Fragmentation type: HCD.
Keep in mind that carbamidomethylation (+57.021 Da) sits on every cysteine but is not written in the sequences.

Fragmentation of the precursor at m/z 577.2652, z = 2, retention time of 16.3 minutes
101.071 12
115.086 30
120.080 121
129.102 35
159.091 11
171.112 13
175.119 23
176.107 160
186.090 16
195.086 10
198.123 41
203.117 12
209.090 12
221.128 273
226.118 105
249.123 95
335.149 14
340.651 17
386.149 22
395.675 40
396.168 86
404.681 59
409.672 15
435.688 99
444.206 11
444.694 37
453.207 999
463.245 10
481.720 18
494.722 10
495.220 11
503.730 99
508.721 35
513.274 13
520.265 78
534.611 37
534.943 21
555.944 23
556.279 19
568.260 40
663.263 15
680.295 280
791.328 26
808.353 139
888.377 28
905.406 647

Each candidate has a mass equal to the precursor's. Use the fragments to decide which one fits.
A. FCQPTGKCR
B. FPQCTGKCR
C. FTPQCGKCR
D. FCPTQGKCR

The peptide is FTPQCGKCR (C). b and y ions that find a matching peak: 5 for A, 5 for B, 12 for C and 5 for D.

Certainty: 0.99
Peaks accounted for:
101.07,Imm-Q
120.08,Imm-F
175.12,y1
198.12,internal-PQ-28
221.13,a2
226.12,internal-PQ
249.12,b2
335.15,y2
340.65,y5(2+)
386.15,internal-PQC
396.17,y6-17(2+)
404.68,y6(2+)
444.69,y7-17(2+)
453.21,y7(2+)
463.25,y3
494.72,y8-18(2+)
495.22,y8-17(2+)
503.73,y8(2+)
520.27,y4
568.26,precursor-18(2+)
663.26,y5-17
680.30,y5
791.33,y6-17
808.35,y6
888.38,y7-17
905.41,y7